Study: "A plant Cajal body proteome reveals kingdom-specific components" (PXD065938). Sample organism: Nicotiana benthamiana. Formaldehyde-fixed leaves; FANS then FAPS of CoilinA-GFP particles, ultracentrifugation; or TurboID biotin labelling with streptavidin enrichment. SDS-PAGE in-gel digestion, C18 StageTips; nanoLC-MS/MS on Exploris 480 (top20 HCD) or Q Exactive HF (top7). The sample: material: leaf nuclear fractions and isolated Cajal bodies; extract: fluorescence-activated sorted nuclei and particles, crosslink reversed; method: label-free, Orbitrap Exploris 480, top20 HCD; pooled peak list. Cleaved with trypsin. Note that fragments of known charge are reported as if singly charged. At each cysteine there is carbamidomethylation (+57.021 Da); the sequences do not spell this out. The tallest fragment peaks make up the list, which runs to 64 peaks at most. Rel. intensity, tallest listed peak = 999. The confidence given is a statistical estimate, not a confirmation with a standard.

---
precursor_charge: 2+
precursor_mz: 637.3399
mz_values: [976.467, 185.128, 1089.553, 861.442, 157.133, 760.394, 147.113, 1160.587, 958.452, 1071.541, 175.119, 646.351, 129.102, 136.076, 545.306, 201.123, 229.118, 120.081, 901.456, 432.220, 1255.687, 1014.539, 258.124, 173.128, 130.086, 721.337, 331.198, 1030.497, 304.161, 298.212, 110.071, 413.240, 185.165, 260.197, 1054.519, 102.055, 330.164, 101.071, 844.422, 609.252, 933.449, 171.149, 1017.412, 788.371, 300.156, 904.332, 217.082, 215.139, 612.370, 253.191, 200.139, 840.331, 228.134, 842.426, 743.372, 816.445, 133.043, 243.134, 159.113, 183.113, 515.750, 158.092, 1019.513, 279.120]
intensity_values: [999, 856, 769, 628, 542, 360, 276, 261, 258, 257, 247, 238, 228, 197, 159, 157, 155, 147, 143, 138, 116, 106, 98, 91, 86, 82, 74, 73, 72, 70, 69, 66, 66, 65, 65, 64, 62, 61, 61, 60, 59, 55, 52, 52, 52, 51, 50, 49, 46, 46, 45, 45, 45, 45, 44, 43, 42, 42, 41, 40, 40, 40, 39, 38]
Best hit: LALDTNTLQER
Posterior probability: 99%
Modified residues: none
Calculated mass: 1272.6674 Da
Precursor error: -1.7 ppm
Matched intensity: 70%
Bond coverage: 10 of 10
Neutral mass: 1272.665 Da
Order taken from the database: none
Peaks accounted for:
976.467	y8
185.128	b2
1089.553	y9
861.442	y7
157.133	a2
760.394	y6
1160.587	y10
958.452	y8-H2O
1071.541	y9-H2O
175.119	y1
646.351	y5
545.306	y4
201.123	int. LD-CO
229.118	int. LD
432.220	y3
304.161	y2
298.212	b3
413.240	b4
102.055	imm E
330.164	int. LDT
101.071	imm Q
844.422	y7-NH3
300.156	int. ALD
217.082	int. DT
215.139	int. TL
743.372	y6-NH3
158.092	y1-NH3